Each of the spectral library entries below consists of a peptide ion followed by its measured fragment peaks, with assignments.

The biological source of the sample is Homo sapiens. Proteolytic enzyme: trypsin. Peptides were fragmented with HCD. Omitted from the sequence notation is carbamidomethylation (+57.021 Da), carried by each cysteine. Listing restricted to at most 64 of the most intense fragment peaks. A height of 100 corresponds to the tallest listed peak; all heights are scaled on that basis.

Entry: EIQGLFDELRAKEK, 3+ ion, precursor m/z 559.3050
101.071 18 immonium Q
102.056 6 a1
104.053 13
110.071 9
120.081 19 immonium F
121.065 11
129.066 7
129.103 32 y1-H2O
130.087 11 y1-NH3
133.086 52
136.076 15
142.086 6
143.118 5
147.113 14 y1
159.092 7
165.091 19
171.113 5
172.115 18
173.129 5
175.120 11
177.112 19
197.129 32
201.124 7
209.116 10
209.790 8
215.139 37 a2
217.137 100
225.122 13 b2-H2O
227.102 5
233.190 19
243.135 6 b2
245.132 22
254.150 7
260.196 10
277.216 45
321.242 8
340.187 6
353.182 13 b3-H2O
387.188 5
410.201 11 b4-H2O
437.263 9 y7 2+
447.258 10
460.252 6
472.591 10
472.927 21
486.293 48
494.775 12 y8 2+
550.294 8
568.309 43 y9 2+
624.848 9 y10 2+
644.354 8 y11-H2O 2+
644.855 10 y11-NH3 2+
653.363 64 y11 2+
660.334 10
670.422 8
699.405 6
699.892 7
708.388 13 y12-H2O 2+
708.879 38 y12-NH3 2+
717.393 19 y12 2+
786.437 5
846.414 13
860.483 5
872.473 58
Reliability: almost certain